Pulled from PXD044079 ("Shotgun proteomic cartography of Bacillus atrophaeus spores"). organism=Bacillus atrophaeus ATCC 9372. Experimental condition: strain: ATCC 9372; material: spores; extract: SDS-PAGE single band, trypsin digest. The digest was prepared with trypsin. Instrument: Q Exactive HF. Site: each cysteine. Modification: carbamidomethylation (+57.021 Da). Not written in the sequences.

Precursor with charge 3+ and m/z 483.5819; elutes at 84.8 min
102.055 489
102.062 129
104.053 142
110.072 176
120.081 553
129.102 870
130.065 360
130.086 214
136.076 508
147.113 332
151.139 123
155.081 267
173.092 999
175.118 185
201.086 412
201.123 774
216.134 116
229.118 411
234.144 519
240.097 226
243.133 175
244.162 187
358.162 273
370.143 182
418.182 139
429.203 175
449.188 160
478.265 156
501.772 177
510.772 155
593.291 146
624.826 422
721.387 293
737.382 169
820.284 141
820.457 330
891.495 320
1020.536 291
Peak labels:
mz,ion
147.113,y1
234.144,y2
478.265,y4
593.291,y5
721.387,y6
820.457,y7
891.495,y8
1020.536,y9
510.772,y9(2+)
624.826,y11(2+)
201.086,b2
129.102,y1-H2O
130.086,y1-NH3
216.134,y2-H2O
173.092,a2
201.123,internal IS
229.118,internal DL
243.133,internal LE
358.162,internal EDL
102.055,E immonium
104.053,M immonium
ID: AEDLEAVKDMISK, near certain
Precursor mass error: +0.7 ppm
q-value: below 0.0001
Source protein: 3-dehydroquinate dehydratase (aroD, A0ABM5LYJ9)
Residues: 55-67
Protein's organism: Bacillus atrophaeus
Stretches of unproven order: A1-E2, D3-L4, M10-I11